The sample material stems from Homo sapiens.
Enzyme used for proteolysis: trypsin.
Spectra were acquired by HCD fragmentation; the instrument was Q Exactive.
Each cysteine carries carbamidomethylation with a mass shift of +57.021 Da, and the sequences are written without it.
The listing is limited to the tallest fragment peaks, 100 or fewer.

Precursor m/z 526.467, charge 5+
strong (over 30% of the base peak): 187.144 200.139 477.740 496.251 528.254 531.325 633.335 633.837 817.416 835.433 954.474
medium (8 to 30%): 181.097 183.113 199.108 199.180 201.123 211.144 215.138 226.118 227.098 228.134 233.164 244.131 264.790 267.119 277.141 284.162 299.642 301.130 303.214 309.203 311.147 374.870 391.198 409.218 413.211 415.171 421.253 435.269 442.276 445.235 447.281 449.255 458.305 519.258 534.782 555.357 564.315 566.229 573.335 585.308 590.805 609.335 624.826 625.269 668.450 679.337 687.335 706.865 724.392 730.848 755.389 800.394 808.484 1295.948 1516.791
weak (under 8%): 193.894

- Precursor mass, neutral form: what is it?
  Using (m/z − 1.00728) × 5, the mass is 2627.299 Da.

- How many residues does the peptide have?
  A total of 22 residues.

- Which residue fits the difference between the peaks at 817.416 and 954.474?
  A difference of 137.058 is observed; it matches histidine (H), residue mass 137.059.

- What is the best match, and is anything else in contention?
  NLYHNLCTSLFPTIHGNDEVKR (very high, 99%)

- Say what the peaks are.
  200.139 a2 | 228.134 b2 | 303.214 y2 | 391.198 b3 | 409.218 y7++ | 415.171 int YHN | 477.740 y8++ | 528.254 b4 | 531.325 y4 | 624.826 y11-NH3++ | 625.269 b5-NH3 | 633.335 y11++ | 633.837 y11++ isotope | 706.865 y12++ | 730.848 b12++ | 755.389 b6 | 800.394 y7-NH3 | 817.416 y7 | 954.474 y8

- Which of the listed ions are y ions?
  y2, y4, y7, y8, y11 and y12.

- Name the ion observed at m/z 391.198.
  The ion b3 gives the peak at m/z 391.198; it corresponds to the first 3 residues (NLY), charge 1+.

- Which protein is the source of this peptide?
  DNA replication licensing factor MCM6 (MCM6, Q14566), residues 345 to 366.